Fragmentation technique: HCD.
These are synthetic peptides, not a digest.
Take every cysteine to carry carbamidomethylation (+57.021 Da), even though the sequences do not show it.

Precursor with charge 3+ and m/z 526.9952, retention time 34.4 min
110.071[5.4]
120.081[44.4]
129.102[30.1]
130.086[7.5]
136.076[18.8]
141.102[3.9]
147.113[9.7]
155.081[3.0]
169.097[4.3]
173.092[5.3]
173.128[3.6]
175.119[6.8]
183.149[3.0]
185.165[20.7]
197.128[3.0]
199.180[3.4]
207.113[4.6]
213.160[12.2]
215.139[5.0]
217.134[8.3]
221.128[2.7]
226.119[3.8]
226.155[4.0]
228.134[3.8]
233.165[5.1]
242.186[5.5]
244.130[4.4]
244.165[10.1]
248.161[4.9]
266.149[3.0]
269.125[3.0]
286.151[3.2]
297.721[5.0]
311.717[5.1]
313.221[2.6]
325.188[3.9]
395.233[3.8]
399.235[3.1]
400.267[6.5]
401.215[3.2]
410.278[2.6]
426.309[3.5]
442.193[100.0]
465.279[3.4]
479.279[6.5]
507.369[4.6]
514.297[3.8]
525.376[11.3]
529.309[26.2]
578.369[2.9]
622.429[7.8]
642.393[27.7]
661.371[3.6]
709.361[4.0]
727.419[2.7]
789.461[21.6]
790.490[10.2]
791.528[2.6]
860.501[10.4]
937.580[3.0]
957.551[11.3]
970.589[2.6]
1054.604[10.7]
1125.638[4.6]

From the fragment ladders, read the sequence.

Since the precursor at m/z 526.9952 has charge 3+, its neutral mass is 1577.964 Da.

y series, reading in from the C-terminus, initial value water plus a proton (19.018):
y1 147.113: +128.095 = K
y2 244.165: +97.052 = P
y3 400.267: +156.102 = R
y4 529.309: +129.042 = E
y5 642.393: +113.084 = L/I
y6 789.461: +147.068 = F
y7 860.501: +71.040 = A
y8 957.551: +97.050 = P
y9 1054.604: +97.053 = P
y10 1125.638: +71.034 = A
Mass difference, last y ion to MH+: 453.33 = unidentified residues

b series | from N-terminus | start H+ (1.007):
b2 213.160: +212.153 = tentatively L/I + V, order unknown
b(n) 525.376: +312.216 = perhaps R + R
b(n) 622.429: +97.053 = P
b(n) 937.580: +315.151 = unidentified residues

Between the cleavages of b 213.160 and y 1125.638, by the precursor mass: 241.18 = tentatively K + L/I, order unknown

These steps get as far as [gap 212.153][gap 241.18]APPAFLERPK, leaving the gaps open. Each L may be isoleucine.

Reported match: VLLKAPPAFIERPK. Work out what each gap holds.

212.153: VL, 212.152 by calculation
241.18: LK, 241.179 by calculation
Total: 1577.966 Da calculated, 1577.964 Da from the precursor.

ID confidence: very strong, 99%
Assigned peaks: Imm-F (120.08), y1-H2O (129.10), y5 (642.39), y4 (529.31), y6 (789.46), a2 (185.17), b2 (213.16), b5 (525.38), y8 (957.55), y9 (1054.60), y7 (860.50), y2 (244.17), y1 (147.11), b6 (622.43), y1-NH3 (130.09), y8++ (479.28), y3 (400.27), internal LK (242.19), b6++ (311.72), b5-H2O (507.37), y10 (1125.64), internal AP (169.10), y2-H2O (226.16), internal AP-CO (141.10), y6++ (395.23), internal LLKA (426.31), internal ER (286.15), internal IER (399.24), b9 (937.58), internal APP (266.15), internal LKA (313.22), internal LKAP (410.28)